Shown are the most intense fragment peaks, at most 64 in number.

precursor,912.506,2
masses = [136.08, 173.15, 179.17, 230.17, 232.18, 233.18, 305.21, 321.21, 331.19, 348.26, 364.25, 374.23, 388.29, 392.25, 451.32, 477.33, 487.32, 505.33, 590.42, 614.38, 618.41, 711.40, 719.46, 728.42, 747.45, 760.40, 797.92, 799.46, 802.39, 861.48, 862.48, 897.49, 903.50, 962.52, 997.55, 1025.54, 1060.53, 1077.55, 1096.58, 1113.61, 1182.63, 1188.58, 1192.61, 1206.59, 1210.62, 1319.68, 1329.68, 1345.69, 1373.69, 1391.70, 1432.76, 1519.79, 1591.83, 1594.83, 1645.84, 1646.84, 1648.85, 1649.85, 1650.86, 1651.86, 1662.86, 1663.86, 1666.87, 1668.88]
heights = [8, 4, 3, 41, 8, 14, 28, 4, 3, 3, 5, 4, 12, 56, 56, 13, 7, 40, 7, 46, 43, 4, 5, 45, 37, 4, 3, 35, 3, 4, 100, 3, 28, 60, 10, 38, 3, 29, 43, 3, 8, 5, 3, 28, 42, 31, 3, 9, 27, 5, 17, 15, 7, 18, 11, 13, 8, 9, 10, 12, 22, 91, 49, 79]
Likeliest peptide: (+304.21)-SILEDYANYK(+304.21) (99%)
Chemical formula: C71[13C]14H132N14[15N]4O25
Calculated monoisotopic mass: 1822.9962 Da
Bond coverage: 9 of 9
Protein: Mortality factor 4-like protein 1 (MORF4L1, Q9UBU8)
Taxon: Homo sapiens
Termini: one end was not made by the enzyme
Fragment matches:
b5	862.48
y5	962.52
b1	392.25
y1	451.32
y2	614.38
y3	728.42
b7	1096.58
b3	618.41
b8	1210.62
b2	505.33
b6	1025.54
b4	747.45
y4	799.46
y8	1319.68
y6	1077.55
y7	1206.59
tag ion	305.21
precursor-H2O++	903.50
b9	1373.69
y9	1432.76
a2	477.33
a6	997.55
a9	1345.69
a8	1182.63
Imm-Y	136.08
b2-H2O	487.32
a3	590.42
a4	719.46
y7-H2O	1188.58
a1	364.25
y3-NH3	711.40
y6-NH3	1060.53
b8-H2O	1192.61

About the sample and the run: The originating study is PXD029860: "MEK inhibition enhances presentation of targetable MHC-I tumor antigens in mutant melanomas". Sample species: Homo sapiens. Recorded for this sample: strain: SK-MEL-28; material: melanoma cells. Proteins were subjected to digestion with trypsin. Acquired on Orbitrap Exploris 480 with HCD.